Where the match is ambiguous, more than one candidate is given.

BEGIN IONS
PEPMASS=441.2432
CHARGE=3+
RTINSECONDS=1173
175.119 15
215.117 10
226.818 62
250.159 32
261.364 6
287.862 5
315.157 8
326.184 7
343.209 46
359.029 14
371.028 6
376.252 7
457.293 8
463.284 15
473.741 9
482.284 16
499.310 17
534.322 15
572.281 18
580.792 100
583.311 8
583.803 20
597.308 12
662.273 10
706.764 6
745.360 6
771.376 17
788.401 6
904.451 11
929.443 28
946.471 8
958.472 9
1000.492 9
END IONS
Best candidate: (tmtpro)-ASASSDRPAR (99%)
Chemical formula: C47[13C]7H93N17[15N]2O19
Mass error: +0.5 ppm
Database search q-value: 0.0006
Protein: ATP-dependent RNA helicase (deaD, Q6MN50)
Protein's organism: Bdellovibrio bacteriovorus
Order not shown by the fragments: S4-D6, P8-A9
Peak assignments:
343.21 y3
250.16 y4++
929.44 y9-NH3
499.31 y4
771.38 y7-NH3
482.28 y4-NH3
175.12 y1
463.28 b2
534.32 b3
597.31 y5-NH3
473.74 y9++
946.47 y9
326.18 y3-NH3
376.25 b1
788.40 y7

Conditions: organism=Bdellovibrio bacteriovorus HD100. Recorded for this sample: strain: HD100 and K-12 MG1655; material: cell pellet; genotype: wild type; medium: Ca/HEPES buffer. Proteins were digested with trypsin. Analysis was carried out on Orbitrap Fusion Lumos.